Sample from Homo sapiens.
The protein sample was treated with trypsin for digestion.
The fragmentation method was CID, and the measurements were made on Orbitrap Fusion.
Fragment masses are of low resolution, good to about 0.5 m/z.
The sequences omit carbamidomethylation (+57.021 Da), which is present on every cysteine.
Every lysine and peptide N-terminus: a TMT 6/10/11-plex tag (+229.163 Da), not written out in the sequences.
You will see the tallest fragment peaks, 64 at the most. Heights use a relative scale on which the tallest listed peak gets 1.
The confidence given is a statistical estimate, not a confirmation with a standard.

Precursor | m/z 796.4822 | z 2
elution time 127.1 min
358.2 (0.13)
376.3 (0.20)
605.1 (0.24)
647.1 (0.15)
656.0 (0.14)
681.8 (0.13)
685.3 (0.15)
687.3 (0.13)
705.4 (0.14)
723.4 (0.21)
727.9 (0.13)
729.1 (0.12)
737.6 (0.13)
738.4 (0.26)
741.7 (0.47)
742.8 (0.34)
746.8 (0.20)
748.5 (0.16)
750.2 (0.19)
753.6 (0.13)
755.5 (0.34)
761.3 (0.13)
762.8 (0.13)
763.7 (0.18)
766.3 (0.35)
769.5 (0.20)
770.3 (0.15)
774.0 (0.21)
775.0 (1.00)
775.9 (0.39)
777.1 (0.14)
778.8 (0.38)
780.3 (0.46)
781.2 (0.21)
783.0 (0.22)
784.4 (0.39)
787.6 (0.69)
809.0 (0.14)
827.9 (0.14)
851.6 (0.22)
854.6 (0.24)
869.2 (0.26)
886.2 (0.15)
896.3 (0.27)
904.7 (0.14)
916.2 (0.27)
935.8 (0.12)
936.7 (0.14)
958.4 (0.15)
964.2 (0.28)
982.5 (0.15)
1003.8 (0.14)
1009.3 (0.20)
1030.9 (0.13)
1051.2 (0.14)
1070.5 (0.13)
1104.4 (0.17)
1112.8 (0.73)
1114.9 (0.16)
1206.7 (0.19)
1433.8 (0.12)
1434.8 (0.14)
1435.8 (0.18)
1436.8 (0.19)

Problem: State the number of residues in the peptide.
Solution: Its length is 13 residues.

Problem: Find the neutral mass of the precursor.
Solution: In daltons, 1590.950, from (m/z − 1.00728) × 2.

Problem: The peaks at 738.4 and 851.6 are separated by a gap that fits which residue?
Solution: Observed 113.2, residue mass 113.1, matched to leucine or isoleucine (L/I).

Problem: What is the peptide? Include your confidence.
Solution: GVGAGGLLGASFK
ID confidence: 99%

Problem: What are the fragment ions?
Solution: y1 = 376.3 | y5 = 738.4 | precursor-H2O++ = 787.6 | y6 = 851.6 | b8 = 854.6 | b10 = 982.5 | y11 = 1206.7

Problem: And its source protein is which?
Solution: Nephrocystin-3 (NPHP3, Q7Z494), residues 63 to 75.

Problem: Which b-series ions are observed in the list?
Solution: b8 and b10.